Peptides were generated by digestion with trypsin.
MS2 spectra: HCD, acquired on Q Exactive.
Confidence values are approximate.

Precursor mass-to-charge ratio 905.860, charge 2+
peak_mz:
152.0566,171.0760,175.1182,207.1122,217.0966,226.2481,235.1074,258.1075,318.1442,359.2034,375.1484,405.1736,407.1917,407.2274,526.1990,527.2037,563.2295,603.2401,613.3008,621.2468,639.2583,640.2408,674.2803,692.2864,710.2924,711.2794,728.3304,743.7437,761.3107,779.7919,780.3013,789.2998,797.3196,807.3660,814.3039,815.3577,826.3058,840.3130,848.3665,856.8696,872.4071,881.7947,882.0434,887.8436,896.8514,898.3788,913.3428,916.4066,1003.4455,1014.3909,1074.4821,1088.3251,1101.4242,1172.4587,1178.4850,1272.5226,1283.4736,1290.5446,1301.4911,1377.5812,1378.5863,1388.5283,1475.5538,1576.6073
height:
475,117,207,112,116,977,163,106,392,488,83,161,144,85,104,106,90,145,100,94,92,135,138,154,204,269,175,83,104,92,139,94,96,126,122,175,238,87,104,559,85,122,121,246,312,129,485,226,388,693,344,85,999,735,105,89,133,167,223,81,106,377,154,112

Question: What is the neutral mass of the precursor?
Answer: The m/z less the proton mass (1.00728), all multiplied by 2, is 1809.705 Da.

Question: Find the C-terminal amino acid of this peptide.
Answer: R (arginine).

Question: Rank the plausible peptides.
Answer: FSTSSEASTSDANS(ph)PSR [98%]

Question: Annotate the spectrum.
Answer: {"175.1182": "y1", "207.1122": "a2", "217.0966": "b2-H2O", "235.1074": "b2", "318.1442": "b3-H2O", "359.2034": "y3", "375.1484": "internal SSEA", "405.1736": "b4-H2O", "526.1990": "y4", "613.3008": "y6-H3PO4", "621.2468": "b6-H2O", "639.2583": "b6", "640.2408": "y5", "692.2864": "b7-H2O", "710.2924": "b7", "711.2794": "y6", "728.3304": "y7-H3PO4", "779.7919": "y15-H2O^2", "780.3013": "y15-NH3^2", "797.3196": "b8", "815.3577": "y8-H3PO4", "826.3058": "y7", "856.8696": "parent-H3PO4^2", "896.8514": "parent-H2O^2", "898.3788": "b9", "913.3428": "y8", "916.4066": "y9-H3PO4", "1003.4455": "y10-H3PO4", "1014.3909": "y9", "1074.4821": "y11-H3PO4", "1101.4242": "y10", "1172.4587": "y11", "1283.4736": "y12-H2O", "1290.5446": "y13-H3PO4", "1301.4911": "y12", "1377.5812": "y14-H3PO4", "1378.5863": "y14-H3PO4+i", "1388.5283": "y13", "1475.5538": "y14", "1576.6073": "y15"}

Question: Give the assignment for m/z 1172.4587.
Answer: m/z 1172.4587 corresponds to y11, i.e. the last 11 residues (ASTSDANSPSR), charge 1+.

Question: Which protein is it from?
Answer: RING-type E3 ubiquitin transferase (AT9943_LOCUS9476, A0A7G2EGB7), residues 980 to 996 (other genes whose proteins hold it: 3).

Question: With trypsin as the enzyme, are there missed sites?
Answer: Missed cleavages: none.

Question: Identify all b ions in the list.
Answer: b2, b6, b7, b8 and b9.